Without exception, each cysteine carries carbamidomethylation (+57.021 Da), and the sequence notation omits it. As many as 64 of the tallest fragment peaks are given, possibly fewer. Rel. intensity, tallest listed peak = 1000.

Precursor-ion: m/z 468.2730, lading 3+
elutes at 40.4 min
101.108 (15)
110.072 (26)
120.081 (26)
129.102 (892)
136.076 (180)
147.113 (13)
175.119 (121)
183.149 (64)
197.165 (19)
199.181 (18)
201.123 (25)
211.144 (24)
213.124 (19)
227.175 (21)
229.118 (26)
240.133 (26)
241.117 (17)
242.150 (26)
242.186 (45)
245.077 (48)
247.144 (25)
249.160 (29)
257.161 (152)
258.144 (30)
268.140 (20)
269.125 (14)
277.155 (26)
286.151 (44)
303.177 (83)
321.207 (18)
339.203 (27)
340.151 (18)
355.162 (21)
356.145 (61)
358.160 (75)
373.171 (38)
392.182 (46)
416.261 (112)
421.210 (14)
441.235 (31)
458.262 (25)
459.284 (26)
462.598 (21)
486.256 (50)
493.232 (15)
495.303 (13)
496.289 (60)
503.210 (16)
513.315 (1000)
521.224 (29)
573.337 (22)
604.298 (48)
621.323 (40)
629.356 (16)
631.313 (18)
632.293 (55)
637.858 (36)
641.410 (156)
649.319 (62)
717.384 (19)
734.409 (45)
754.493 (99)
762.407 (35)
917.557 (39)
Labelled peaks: 175.119 (y(1)+ +R), 303.177 (y(2)+ +Q), 416.261 (y(3)+ +I), 513.315 (y(4)+ +P), 257.161 (y(4)++), 641.410 (y(5)+ +K), 321.207 (y(5)++), 754.493 (y(6)+ +L), 917.557 (y(7)+ +Y), 459.284 (y(7)++), 573.337 (y(9)++ +DL), 637.858 (y(10)++ +E), 258.144 (b(2)+ +KE), 373.171 (b(3)+ +D), 486.256 (b(4)+ +L), 649.319 (b(5)+ +Y), 762.407 (b(6)+ +L), 286.151 (y(2)-NH3+), 495.303 (y(4)-H2O+), 496.289 (y(4)-NH3+), 240.133 (b(2)-H2O+), 241.117 (b(2)-NH3+), 355.162 (b(3)-H2O+), 356.145 (b(3)-NH3+), 631.313 (b(5)-H2O+), 632.293 (b(5)-NH3+), 101.108 (a(1)+), 458.262 (a(4)+), 621.323 (a(5)+), 734.409 (a(6)+), 462.598 (precursor-NH3+++), 183.149 (PI-CO internal), 201.123 (DL-CO internal), 211.144 (PI internal), 229.118 (DL internal), 242.150 (IQ internal), 242.186 (LK internal), 245.077 (ED internal), 249.160 (LY-CO internal), 277.155 (LY internal), 339.203 (PIQ internal), 340.151 (EDL-H2O internal), 358.160 (EDL internal), 392.182 (DLY internal), 521.224 (EDLY internal), 136.076 (Y immonium)
Sequence: KEDLYLKPIQR (confidence 99%)
PTMs: none
Formula: C64H107N17O18
Monoisotopic mass: 1401.7980 Da
Matched intensity: 72%
Backbone bonds with an ion: 10 of 10
Protein match: Elongation factor 2 (EEF2, P13639)
Position in protein: 439-449
Stretches of unproven order: none

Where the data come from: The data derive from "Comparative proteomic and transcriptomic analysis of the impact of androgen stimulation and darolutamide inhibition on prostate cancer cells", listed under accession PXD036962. The sample analysed here came from Homo sapiens. Recorded for this sample: strain: VCaP; material: prostate cancer cell line. Peptides were produced with trypsin as the protease. Instrument: Q Exactive Plus, HCD.